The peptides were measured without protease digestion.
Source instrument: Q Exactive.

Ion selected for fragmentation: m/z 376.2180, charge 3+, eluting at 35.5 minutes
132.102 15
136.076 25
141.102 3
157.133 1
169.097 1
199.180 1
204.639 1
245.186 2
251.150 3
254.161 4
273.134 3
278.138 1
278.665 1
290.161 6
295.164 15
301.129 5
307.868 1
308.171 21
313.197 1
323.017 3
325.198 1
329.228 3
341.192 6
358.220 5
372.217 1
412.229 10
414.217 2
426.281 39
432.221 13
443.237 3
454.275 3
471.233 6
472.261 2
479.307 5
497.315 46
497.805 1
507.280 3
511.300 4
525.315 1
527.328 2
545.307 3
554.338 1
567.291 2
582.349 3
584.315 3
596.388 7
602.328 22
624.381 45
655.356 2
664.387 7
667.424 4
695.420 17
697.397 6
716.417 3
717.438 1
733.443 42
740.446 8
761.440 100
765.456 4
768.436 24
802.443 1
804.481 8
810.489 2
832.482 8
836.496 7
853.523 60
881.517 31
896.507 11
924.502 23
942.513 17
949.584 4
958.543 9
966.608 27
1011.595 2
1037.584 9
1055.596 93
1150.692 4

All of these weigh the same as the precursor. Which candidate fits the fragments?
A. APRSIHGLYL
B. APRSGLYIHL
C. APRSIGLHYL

The answer is C. Matching the b and y ions to the spectrum gives 11 for A, 8 for B and 14 for C.

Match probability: 99%
Annotation:
1055.596 → y9
497.315 → a5
624.381 → internal-PRSIGL
136.076 → Y immonium
602.328 → y5
308.171 → b3-NH3
695.420 → b7
295.164 → y2
132.102 → y1
432.221 → y3
412.229 → b4
1037.584 → y9-H2O
958.543 → y8
832.482 → b8
804.481 → a8
471.233 → internal-GLHY
341.192 → internal-PRS
667.424 → a7
511.300 → internal-PRSIG
454.275 → internal-PRSI
545.307 → y4
141.102 → a2
325.198 → b3
525.315 → b5
802.443 → y7
169.097 → b2